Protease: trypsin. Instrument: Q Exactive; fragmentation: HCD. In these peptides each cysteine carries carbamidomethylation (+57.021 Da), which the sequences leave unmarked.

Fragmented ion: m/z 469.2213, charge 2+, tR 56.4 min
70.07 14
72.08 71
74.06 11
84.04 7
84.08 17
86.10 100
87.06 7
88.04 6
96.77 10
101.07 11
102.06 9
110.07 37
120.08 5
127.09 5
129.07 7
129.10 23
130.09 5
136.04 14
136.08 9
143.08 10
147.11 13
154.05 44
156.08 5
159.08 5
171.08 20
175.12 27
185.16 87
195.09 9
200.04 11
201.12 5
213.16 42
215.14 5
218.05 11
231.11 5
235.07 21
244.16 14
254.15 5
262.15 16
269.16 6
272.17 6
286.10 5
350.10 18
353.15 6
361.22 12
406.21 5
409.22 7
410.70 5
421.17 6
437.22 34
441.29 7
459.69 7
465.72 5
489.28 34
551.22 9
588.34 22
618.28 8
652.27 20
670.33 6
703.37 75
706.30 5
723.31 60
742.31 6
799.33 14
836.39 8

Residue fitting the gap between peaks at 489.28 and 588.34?
Taking the difference yields 99.06, in agreement with valine (V), residue mass 99.07.

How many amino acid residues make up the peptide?
8 residues long.

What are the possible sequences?
SM[Oxidation]DVQVSR - 0.99

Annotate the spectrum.
| m/z | ion |
|---|---|
| 72.08 | imm(V) |
| 84.04 | imm(Q-NH3) |
| 88.04 | imm(D) |
| 101.07 | imm(Q) |
| 171.08 | b2-CH4SO |
| 175.12 | y1 |
| 235.07 | b2 |
| 262.15 | y2 |
| 286.10 | b3-CH4SO |
| 350.10 | b3 |
| 361.22 | y3 |
| 437.22 | precursor-CH4SO 2+ |
| 489.28 | y4 |
| 588.34 | y5 |
| 703.37 | y6 |